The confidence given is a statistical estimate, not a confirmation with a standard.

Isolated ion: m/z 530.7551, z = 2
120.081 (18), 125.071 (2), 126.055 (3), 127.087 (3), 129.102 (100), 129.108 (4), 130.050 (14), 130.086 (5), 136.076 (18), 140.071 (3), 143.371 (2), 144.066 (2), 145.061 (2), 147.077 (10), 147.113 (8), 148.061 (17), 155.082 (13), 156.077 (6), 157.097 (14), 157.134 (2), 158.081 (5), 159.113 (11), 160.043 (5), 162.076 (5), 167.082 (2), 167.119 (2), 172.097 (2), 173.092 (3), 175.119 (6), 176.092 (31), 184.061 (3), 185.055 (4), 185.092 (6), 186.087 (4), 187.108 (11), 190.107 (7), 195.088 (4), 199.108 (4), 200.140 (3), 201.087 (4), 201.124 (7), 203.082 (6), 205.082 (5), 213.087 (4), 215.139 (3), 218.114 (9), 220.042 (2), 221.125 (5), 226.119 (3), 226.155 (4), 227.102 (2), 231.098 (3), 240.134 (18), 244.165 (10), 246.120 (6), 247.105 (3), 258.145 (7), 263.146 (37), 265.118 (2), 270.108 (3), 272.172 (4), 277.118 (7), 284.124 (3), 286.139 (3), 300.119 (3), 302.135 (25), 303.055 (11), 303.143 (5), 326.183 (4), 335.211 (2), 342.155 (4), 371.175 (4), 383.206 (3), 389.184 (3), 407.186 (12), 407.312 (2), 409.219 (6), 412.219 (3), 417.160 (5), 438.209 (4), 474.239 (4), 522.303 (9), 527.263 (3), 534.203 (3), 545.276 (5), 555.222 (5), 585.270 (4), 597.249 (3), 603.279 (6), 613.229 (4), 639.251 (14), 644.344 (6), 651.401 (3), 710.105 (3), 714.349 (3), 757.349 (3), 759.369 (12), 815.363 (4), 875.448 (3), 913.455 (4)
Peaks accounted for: 129.102 -> a2; 130.050 -> y1-H2O; 148.061 -> y1; 157.097 -> b2; 205.082 -> y2; 258.145 -> a3; 270.108 -> DPG internal; 284.124 -> y3-H2O; 286.139 -> b3; 302.135 -> y3; 371.175 -> EKM-H2O internal; 389.184 -> EKM internal; 417.160 -> y4; 474.239 -> KMVD internal; 527.263 -> b5-H2O; 545.276 -> b5; 644.344 -> b6; 757.349 -> y7-H2O; 759.369 -> b7; 913.455 -> b9
Proposed sequence: GVEKMVDPGE (prob. 99%)
Mods: none
Elemental formula: C44H73N11O17S
Calculated monoisotopic mass: 1059.4907 Da
Precursor error: +4.7 ppm
Explained intensity: 33%
Cleavages seen: 7 of 9
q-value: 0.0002
Observed mass: 1059.496 Da
Specificity: one end was not made by the enzyme

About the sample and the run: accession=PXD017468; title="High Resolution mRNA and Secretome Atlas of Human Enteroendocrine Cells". organism=Homo sapiens. Sample details: material: organoid conditioned medium; treatment: forskolin; dose: 10 µM; time: 24 h secretion after 5 days differentiation; extract: 10 kDa filtrate, endogenous peptides. The digestion used trypsin. Data were collected with HCD fragmentation on Q Exactive HF.